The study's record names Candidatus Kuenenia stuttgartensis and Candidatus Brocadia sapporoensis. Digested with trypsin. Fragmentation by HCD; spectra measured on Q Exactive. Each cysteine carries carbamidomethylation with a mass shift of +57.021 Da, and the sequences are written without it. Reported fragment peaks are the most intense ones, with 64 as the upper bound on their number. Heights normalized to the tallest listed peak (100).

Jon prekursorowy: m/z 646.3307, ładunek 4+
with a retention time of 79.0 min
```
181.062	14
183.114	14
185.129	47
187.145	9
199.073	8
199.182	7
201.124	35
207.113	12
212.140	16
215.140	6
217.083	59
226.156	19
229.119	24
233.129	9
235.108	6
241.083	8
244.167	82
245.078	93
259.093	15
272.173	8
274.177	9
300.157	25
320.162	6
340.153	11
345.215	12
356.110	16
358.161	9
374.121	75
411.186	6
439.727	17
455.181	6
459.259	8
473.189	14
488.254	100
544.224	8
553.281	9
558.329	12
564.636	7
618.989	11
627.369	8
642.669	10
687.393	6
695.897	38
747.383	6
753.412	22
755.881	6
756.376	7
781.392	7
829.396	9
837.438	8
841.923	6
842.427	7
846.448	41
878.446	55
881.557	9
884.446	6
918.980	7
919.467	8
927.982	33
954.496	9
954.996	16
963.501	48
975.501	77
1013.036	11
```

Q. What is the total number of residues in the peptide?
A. Residue count: 22.

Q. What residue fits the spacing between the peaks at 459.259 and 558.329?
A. Delta = 99.070; match: valine (V) (residue mass 99.068).

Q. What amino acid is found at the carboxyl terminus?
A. That is lysine (K).

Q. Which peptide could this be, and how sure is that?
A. ALDEEVAYWN[Deamidated]HSERPLIVNTPK, 99%

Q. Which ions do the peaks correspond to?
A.
185.129 → b2
226.156 → y2-H2O
244.167 → y2
300.157 → b3
340.153 → int(LDE-H2O)
345.215 → y3
356.110 → int(DEE-H2O)
358.161 → int(LDE)
374.121 → int(DEE)
411.186 → b4-H2O
459.259 → y4
473.189 → int(DEEV)
558.329 → y5
564.636 → y14+++
618.989 → y15+++
627.369 → y11++
642.669 → y16+++
695.897 → y12++
753.412 → y13++
837.438 → y14-H2O++
846.448 → y14++
881.557 → y8
918.980 → y15-H2O++
919.467 → y15-NH3++
927.982 → y15++
954.496 → y16-H2O++
954.996 → y16-NH3++
963.501 → y16++
1013.036 → y17++

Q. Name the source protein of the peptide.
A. Nitrite oxidoreductase subunit A (narG, Q1PZD8, Kuenenia stuttgartiensis), residues 609 to 630.

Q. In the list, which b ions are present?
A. b2 and b3.